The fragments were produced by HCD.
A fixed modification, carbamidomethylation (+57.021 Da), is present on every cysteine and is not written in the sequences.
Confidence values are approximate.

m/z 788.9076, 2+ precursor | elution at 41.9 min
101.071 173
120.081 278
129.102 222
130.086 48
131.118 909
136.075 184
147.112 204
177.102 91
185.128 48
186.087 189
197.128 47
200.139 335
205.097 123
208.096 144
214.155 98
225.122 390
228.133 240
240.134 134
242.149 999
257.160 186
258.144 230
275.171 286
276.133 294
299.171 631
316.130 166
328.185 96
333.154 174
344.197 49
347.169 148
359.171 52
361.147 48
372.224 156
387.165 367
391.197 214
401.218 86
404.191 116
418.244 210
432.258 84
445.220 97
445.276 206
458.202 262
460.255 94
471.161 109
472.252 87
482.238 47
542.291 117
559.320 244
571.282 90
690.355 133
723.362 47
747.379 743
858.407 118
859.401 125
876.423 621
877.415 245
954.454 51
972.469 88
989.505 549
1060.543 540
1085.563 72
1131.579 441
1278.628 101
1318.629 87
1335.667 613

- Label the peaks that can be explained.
  101.07 (immonium Q); 120.08 (immonium F); 129.10 (y1-H2O); 130.09 (y1-NH3); 147.11 (y1); 177.10 (int(GF-CO)); 185.13 (int(AL)); 186.09 (int(QG)); 205.10 (int(GF)); 214.16 (a2); 225.12 (b2-NH3); 242.15 (b2); 257.16 (y2-H2O); 258.14 (y2-NH3); 275.17 (y2); 276.13 (int(GFA)); 299.17 (b3); 333.15 (int(QGF)); 347.17 (int(GFAA)); 404.19 (int(QGFA)); 445.28 (y4); 542.29 (y5-NH3); 559.32 (y5); 571.28 (b6-NH3); 690.36 (y6); 723.36 (y14-H2O²⁺); 747.38 (y7); 858.41 (y8-H2O); 859.40 (y8-NH3); 876.42 (y8); 989.51 (y9); 1060.54 (y10); 1131.58 (y11); 1335.67 (y13)

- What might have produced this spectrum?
  1. LQGFAALEGMNGIQK, secure, 99%

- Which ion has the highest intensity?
  m/z 242.149: b2, the first 2 residues (LQ), charge 1+.

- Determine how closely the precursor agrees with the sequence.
  The expected m/z is 788.9112, making the error -4.6 ppm.

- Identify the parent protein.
  E3 ubiquitin-protein ligase HUWE1 (HUWE1, Q7Z6Z7), residues 4308 to 4322.

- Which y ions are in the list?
  y1, y2, y4, y5, y6, y7, y8, y9, y10, y11 and y13.